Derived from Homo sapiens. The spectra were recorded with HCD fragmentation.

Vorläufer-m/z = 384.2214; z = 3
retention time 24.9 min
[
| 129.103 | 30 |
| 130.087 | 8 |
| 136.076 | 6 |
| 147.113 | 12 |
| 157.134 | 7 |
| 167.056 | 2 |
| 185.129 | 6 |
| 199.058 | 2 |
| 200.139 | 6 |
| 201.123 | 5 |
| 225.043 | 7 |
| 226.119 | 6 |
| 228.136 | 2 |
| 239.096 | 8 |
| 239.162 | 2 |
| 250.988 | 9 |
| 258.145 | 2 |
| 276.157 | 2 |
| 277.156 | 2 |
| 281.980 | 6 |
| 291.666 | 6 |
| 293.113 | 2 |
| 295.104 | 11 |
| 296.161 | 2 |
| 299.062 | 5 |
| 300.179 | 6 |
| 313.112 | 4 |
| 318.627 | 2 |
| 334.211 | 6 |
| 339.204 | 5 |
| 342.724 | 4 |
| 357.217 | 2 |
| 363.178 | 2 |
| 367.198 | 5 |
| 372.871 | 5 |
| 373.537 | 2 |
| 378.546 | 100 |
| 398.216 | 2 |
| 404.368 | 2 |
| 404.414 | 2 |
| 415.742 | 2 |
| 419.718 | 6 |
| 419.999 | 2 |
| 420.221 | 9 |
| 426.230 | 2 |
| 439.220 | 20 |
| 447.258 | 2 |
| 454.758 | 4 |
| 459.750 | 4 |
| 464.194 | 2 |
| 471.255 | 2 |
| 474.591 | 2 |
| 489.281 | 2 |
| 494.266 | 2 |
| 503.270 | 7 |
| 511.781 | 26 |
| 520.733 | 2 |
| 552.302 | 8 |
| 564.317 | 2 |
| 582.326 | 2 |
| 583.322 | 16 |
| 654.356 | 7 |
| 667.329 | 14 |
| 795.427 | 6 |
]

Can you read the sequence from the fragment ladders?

The precursor ion (m/z 384.2214, charge 3+) has a neutral mass of 1149.642 Da.

Stepping through the y ions from the C-terminus, beginning from water plus a proton (19.018):
y1 147.113: +128.095 = K
y2 276.157: +129.044 = E
y3 439.220: +163.063 = Y
y4 552.302: +113.082 = L/I
y5 667.329: +115.027 = D
y6 795.427: +128.098 = K
Gap from the last y ion to MH+: 355.22 = residues left unassigned

So far the sequence reads [355.22 Da]KDLYEK, with masses in place of the unread parts. Read L as L or I.

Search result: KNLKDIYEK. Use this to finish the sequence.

KNL weighs 355.222, for the gap of 355.22.
Total: 1149.639 Da calculated, 1149.642 Da from the precursor.

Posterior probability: 99%
Assignments:
y1-18	129.10
y1-17	130.09
imm Y	136.08
y1	147.11
int(NL-28)	200.14
b2-17	226.12
int(NL)	228.14
y2-18	258.15
y2	276.16
int(IY)	277.16
b5-17(2+)	291.67
int(YE)	293.11
b5(2+)	300.18
b3-17	339.20
int(LKD)	357.22
precursor-17(3+)	378.55
y6(2+)	398.22
y3	439.22
y7(2+)	454.76
int(NLKD)	471.26
b8-17(2+)	494.27
y8-17(2+)	503.27
y8(2+)	511.78
y4	552.30
b5-17	582.33
y5	667.33
y6	795.43